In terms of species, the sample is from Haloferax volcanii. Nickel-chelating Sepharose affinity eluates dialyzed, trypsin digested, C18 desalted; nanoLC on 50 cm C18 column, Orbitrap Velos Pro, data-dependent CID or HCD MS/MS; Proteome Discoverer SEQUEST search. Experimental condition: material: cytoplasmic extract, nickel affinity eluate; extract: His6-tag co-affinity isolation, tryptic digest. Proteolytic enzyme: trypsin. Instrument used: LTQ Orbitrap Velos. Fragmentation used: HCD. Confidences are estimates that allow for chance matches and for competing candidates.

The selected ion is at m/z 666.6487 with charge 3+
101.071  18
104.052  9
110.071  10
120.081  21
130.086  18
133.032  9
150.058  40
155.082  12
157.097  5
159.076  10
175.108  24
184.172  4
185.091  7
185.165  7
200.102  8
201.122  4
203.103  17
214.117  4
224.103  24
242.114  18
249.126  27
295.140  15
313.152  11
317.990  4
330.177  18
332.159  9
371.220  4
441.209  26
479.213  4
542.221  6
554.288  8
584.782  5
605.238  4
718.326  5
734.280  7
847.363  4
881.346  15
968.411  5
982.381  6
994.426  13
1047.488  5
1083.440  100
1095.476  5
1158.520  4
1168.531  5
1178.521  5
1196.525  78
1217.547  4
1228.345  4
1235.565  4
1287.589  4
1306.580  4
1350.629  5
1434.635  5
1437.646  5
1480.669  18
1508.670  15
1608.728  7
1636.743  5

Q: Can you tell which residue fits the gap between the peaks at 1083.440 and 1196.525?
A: Gap of 113.085 observed, consistent with residue mass 113.084 for leucine or isoleucine (L/I).

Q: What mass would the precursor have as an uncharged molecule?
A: 1996.924 Da [(m/z − 1.00728) × 3].

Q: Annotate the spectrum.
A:
150.058  y1+ +M
249.126  y2+ +V
203.103  b2+ +TT
479.213  b4+ +FE
968.411  b8+
1083.440  b9+ +D
542.221  b9++
1196.525  b10+ +L
1437.646  b13+ +PGS
1508.670  b14+ +A
1636.743  b15+ +Q
185.091  b2-H2O+
332.159  b3-H2O+
1178.521  b10-H2O+
175.108  a2+
1168.531  a10+
1480.669  a14+
1608.728  a15+
155.082  internal-PG
159.076  internal-SA
200.102  internal-AQ
224.103  internal-PGS-H2O
242.114  internal-PGS
313.152  internal-PGSA
441.209  internal-PGSAQ
101.071  Q immonium
104.052  M immonium
120.081  F immonium

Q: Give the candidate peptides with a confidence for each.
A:
- TTFESMRDDLPGSAQIVM (prob. 0.99)

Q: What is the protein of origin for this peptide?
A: Dihydrofolate reductase HdrA (hdrA, P15093), residues 47 to 64.

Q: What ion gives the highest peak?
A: That peak, m/z 1083.440, is b9+: the first 9 residues (TTFESMRDD), charge 1+.

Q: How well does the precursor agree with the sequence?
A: Referenced to the computed m/z of 666.6484, the error is +0.4 ppm.

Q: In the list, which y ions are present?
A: y1 and y2.